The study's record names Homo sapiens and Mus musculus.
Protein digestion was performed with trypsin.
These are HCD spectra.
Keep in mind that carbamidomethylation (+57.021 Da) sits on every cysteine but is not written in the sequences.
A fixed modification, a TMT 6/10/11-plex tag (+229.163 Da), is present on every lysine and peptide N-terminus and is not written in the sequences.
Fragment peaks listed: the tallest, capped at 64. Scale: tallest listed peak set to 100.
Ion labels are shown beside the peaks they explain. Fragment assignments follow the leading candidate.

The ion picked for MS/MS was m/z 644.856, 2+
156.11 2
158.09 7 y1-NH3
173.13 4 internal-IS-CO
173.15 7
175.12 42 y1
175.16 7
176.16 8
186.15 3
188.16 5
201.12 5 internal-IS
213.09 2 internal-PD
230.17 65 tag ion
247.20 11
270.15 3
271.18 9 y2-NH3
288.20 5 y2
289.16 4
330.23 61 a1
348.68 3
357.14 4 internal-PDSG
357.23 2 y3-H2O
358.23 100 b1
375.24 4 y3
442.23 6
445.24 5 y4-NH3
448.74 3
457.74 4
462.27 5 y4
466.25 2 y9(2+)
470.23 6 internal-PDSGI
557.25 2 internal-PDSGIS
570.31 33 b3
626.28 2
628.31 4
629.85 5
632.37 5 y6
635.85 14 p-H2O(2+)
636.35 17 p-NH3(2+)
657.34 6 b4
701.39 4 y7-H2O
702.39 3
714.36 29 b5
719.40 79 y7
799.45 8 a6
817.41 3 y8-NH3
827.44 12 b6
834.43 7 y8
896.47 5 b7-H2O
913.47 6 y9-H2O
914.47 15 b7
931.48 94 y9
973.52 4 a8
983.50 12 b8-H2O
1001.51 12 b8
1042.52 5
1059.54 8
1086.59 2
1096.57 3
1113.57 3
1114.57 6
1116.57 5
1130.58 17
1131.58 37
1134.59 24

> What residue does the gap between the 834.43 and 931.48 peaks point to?
That is a gap of 97.05, so it matches proline (P) (residue mass 97.05).

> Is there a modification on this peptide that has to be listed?
Negative.

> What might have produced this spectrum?
* QPDSGISSIR, 99%

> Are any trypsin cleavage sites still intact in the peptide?
Count: 0.

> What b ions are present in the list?
b1, b3, b4, b5, b6, b7 and b8.

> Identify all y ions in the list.
y1, y2, y3, y4, y6, y7, y8 and y9.